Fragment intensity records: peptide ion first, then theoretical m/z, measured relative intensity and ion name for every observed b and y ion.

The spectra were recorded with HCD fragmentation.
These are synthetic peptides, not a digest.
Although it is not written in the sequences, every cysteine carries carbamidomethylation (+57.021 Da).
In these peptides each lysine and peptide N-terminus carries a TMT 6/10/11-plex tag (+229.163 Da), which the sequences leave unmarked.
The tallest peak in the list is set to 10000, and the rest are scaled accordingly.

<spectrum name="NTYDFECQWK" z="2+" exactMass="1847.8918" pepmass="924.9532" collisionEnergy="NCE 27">
<mzs>344.213 376.276 445.261 562.355 608.324 690.414 723.351 850.444 870.419 979.487 999.462 1126.555 1159.493 1241.582 1287.551 1404.646 1473.631 1505.693</mzs>
<intensities>3301 5498 2800 3401 1700 1500 10000 2700 1700 1200 2600 6499 700 1400 1500 1100 800 1100</intensities>
<label>"b1" "y1" "b2" "y2" "b3" "y3" "b4" "y4" "b5" "y5" "b6" "y6" "b7" "y7" "b8" "y8" "b9" "y9"</label>
</spectrum>

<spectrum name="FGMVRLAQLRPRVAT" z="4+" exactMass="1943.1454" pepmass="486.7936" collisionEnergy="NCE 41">
<mzs>120.066 191.103 377.239 410.739 434.260 467.281 467.950 470.788 500.301 502.799 506.307 523.312 543.325 562.849 565.301 566.829 623.371 664.369 749.948</mzs>
<intensities>3506 779 1818 3767 10000 1948 2598 909 519 4546 3247 1428 7402 2727 8833 6235 2078 1818 649</intensities>
<label>"y1" "y2" "b1" "b5++" "b2" "b6++" "b10+++" "y8++" "b11+++" "b7++" "y9++" "y14+++" "y5" "y10++" "b3" "b8++" "b9++" "b4" "b11++"</label>
</spectrum>

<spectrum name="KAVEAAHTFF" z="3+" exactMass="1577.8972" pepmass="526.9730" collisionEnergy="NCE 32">
<mzs>166.086 294.218 313.155 379.270 443.792 479.310 514.829 583.358 633.882 886.576 957.613 1028.651</mzs>
<intensities>300 100 700 200 800 2100 10000 2200 600 100 300 1000</intensities>
<label>"y1" "b1++" "y2" "b3++" "b4++" "b5++" "b6++" "b7++" "b8++" "b4" "b5" "b6"</label>
</spectrum>

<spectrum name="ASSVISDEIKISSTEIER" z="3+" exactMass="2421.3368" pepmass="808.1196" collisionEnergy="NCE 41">
<mzs>175.119 301.207 304.162 388.239 417.246 475.271 574.340 646.375 687.424 702.917 734.368 744.937 767.438 774.456 801.479 821.400 868.467 888.511 889.483 934.484 1003.557 1018.525 1124.620 1131.609</mzs>
<intensities>10000 5801 800 3201 3301 7100 7402 900 3701 1500 1000 3301 2400 1400 700 3401 800 600 4800 2000 600 2400 600 800</intensities>
<label>"y1" "b1" "y2" "b2" "y3" "b3" "b4" "y9++" "b5" "y10++" "y6" "b10++" "y11++" "b6" "b11++" "y7" "y13++" "b13++" "b7" "y8" "b15++" "b8" "b17++" "b9"</label>
</spectrum>

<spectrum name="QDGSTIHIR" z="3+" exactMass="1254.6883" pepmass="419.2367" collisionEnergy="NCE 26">
<mzs>175.119 213.135 269.677 288.203 320.200 363.716 392.227 425.262 473.256 484.754 530.277 538.346 617.309 639.394 718.357 831.441</mzs>
<intensities>2300 3000 1500 1801 800 400 1500 10000 2100 600 2000 2300 3101 700 4900 1500</intensities>
<label>"y1" "y3++" "y4++" "y2" "y5++" "y6++" "y7++" "y3" "b2" "b7++" "b3" "y4" "b4" "y5" "b5" "b6"</label>
</spectrum>

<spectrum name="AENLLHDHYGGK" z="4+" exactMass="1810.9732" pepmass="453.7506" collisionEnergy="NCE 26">
<mzs>217.152 301.207 327.195 348.180 376.276 385.875 387.207 395.724 423.570 430.250 433.297 441.561 454.264 460.568 461.584 479.576 490.319 511.777 521.767 544.293 578.309 580.307 634.851 653.382 657.377 770.461 790.441 905.468 907.520 1022.547</mzs>
<intensities>100 200 1400 1200 800 600 600 1000 300 1300 2500 400 10000 1100 200 200 7402 1899 8301 5698 3701 5698 300 1400 4600 1100 800 200 100 600</intensities>
<label>"y2++" "b1" "y4++" "y7+++" "y1" "y8+++" "b8+++" "y5++" "y9+++" "b2" "y2" "b9+++" "b6++" "b10+++" "y10+++" "b11+++" "y3" "b7++" "y7++" "b3" "y8++" "b8++" "y9++" "y4" "b4" "b5" "y5" "y6" "b6" "b7"</label>
</spectrum>